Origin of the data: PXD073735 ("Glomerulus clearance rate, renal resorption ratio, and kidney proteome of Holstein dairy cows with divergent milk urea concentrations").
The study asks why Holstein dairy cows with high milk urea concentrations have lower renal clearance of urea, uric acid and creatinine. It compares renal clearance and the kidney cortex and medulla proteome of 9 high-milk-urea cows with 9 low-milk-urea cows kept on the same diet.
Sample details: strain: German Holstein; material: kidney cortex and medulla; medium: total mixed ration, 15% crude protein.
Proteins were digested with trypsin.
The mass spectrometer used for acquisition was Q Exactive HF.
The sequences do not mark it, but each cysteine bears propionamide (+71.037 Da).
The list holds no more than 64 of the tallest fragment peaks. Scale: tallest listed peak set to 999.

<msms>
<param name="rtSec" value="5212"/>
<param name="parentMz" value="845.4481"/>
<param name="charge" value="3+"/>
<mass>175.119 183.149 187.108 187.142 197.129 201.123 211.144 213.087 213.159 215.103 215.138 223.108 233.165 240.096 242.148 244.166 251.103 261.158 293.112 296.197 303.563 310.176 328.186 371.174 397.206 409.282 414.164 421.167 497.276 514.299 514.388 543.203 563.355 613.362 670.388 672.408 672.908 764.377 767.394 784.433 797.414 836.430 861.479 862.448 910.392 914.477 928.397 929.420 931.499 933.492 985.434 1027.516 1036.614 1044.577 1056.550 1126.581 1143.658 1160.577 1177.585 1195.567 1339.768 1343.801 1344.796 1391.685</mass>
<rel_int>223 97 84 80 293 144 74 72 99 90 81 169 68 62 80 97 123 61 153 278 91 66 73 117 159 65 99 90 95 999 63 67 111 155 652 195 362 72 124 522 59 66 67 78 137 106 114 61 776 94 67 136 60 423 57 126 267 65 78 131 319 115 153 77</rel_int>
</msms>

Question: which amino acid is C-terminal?
Arginine, R.

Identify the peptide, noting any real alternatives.
* SYYEQTGVGPLPVVLFNGVPLER, secure

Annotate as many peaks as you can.
m/z 175.119: y1
m/z 183.149: int. PL-CO
m/z 197.129: int. PV
m/z 211.144: int. PL
m/z 213.159: int. VL
m/z 223.108: a2
m/z 233.165: int. LF-CO
m/z 251.103: b2
m/z 261.158: int. LF
m/z 293.112: int. YE
m/z 296.197: int. PVV
m/z 409.282: int. LPVV
m/z 414.164: b3
m/z 497.276: y4-NH3
m/z 514.299: y4
m/z 543.203: b4
m/z 613.362: y5
m/z 670.388: y6
m/z 767.394: y7-NH3
m/z 784.433: y7
m/z 910.392: b8-H2O
m/z 914.477: y8-NH3
m/z 928.397: b8
m/z 931.499: y8
m/z 985.434: b9
m/z 1044.577: y9
m/z 1143.658: y10
m/z 1195.567: b11
m/z 1339.768: y12
m/z 1391.685: b13

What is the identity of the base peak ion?
m/z 514.299 is y4: the last 4 residues (PLER), charge 1+.